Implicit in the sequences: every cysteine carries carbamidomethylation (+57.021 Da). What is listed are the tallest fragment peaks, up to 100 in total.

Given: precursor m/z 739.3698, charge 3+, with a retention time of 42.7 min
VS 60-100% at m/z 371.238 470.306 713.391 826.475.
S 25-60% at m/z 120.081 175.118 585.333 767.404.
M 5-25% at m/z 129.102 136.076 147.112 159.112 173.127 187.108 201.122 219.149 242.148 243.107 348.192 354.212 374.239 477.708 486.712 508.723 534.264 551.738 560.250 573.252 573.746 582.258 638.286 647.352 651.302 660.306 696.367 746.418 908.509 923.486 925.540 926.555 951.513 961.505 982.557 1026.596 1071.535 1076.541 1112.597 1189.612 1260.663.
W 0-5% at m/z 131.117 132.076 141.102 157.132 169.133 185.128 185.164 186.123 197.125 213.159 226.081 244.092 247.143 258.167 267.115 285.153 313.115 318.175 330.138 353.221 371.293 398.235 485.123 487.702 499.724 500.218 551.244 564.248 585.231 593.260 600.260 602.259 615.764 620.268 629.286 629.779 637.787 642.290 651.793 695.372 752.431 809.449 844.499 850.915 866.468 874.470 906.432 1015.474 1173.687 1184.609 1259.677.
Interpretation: no reliable match
Neutral mass: 2215.088 Da

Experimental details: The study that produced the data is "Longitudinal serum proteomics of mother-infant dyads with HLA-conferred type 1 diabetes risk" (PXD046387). This one is from Homo sapiens. Experimental condition: material: cord blood serum; clinical group: HLA-conferred type 1 diabetes risk; time: birth. Enzymatic digestion was performed using trypsin. For these measurements the instrument was Q Exactive HF and fragmentation was done by HCD.